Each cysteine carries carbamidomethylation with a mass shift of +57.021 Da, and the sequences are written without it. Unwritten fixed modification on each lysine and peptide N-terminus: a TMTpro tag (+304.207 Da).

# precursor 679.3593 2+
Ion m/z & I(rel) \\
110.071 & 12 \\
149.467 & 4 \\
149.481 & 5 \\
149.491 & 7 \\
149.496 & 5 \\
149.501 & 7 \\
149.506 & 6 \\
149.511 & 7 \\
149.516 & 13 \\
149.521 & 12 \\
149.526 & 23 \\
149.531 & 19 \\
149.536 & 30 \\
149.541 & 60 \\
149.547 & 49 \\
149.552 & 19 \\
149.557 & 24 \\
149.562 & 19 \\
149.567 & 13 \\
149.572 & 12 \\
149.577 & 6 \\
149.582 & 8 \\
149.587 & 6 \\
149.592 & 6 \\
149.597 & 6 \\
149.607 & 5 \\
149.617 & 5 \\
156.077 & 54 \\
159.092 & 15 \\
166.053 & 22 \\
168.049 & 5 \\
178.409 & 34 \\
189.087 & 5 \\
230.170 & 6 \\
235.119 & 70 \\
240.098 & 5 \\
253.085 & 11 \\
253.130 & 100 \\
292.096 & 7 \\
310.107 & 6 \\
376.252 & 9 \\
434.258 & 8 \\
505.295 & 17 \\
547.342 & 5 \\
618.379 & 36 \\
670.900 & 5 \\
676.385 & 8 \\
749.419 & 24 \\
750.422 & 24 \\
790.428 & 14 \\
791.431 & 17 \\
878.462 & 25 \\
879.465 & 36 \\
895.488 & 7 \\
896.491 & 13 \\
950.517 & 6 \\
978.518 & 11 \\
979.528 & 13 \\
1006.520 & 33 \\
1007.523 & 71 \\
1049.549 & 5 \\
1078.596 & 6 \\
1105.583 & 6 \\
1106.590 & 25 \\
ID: AELMEQVPH
Posterior probability: 0.99
Mods: only the fixed ones
Calculated mass: 1356.7032 Da
Precursor error: +0.6 ppm
Intensity explained: 34%
Protein match: Serine/threonine-protein phosphatase 4 regulatory subunit 1 (PPP4R1, Q8TF05)
Position in protein: 104-112
Taxon: Homo sapiens
Precursor neutral mass: 1356.704 Da
Cleavage: one end was not made by the enzyme
Fragment matches:
110.07  H immonium
156.08  y(1)
235.12  y(2)-H2O
253.13  y(2)
376.25  b(1)
505.30  b(2)
618.38  b(3)
749.42  b(4)
878.46  b(5)
1006.52  b(6)
1105.58  b(7)

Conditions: The biological source of the sample is Homo sapiens. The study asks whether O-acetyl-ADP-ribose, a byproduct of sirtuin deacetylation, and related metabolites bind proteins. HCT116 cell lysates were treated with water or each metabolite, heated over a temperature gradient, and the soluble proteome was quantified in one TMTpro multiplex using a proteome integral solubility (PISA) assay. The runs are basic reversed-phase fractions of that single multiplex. Experimental condition: strain: HCT116; material: cell lysate; extract: soluble fraction after 48-58 °C heat gradient; multiplexed treatments: water control, O-acetyl-ADP-ribose, ADP-ribose, nicotinamide, NAD, AMP (1 mM each). Protein digestion was performed with trypsin. Instrument = Orbitrap Fusion Lumos; fragmentation = HCD.